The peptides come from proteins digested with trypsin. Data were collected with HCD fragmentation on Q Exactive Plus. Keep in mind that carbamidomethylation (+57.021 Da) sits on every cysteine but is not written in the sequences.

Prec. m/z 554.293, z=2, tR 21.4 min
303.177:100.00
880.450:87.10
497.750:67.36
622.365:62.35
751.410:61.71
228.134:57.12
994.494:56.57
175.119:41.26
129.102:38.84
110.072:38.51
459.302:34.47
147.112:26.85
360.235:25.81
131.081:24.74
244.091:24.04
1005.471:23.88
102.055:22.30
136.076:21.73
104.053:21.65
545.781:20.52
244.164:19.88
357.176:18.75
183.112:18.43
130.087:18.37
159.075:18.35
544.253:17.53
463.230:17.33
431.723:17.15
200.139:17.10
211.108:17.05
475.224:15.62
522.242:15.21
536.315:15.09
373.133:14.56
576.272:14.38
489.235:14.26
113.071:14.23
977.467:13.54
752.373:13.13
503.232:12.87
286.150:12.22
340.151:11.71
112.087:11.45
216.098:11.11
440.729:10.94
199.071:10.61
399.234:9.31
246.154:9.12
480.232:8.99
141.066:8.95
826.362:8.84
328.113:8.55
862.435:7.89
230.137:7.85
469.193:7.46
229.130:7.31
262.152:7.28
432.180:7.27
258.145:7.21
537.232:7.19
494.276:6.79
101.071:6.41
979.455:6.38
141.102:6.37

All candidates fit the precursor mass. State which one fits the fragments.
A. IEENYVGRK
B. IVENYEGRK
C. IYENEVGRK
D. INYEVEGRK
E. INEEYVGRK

Candidate E. Matched b and y ions: 6 for A, 4 for B, 5 for C, 7 for D and 11 for E.

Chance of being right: 0.99
Identified fragments: 102.055 imm E, 112.087 imm R-NH3, 129.102 y1-H2O, 130.087 y1-NH3, 136.076 imm Y, 147.112 y1, 200.139 a2, 211.108 b2-NH3, 216.098 int NE-CO, 228.134 b2, 244.091 int NE, 303.177 y5-NH3(2+), 340.151 b3-NH3, 357.176 b3, 360.235 y3, 373.133 int NEE, 431.723 y7-H2O(2+), 440.729 y7(2+), 459.302 y4, 469.193 b4-NH3, 489.235 y8-NH3(2+), 497.750 y8(2+), 545.781 precursor-NH3(2+), 622.365 y5, 751.410 y6, 862.435 y7-H2O, 880.450 y7, 977.467 y8-NH3, 994.494 y8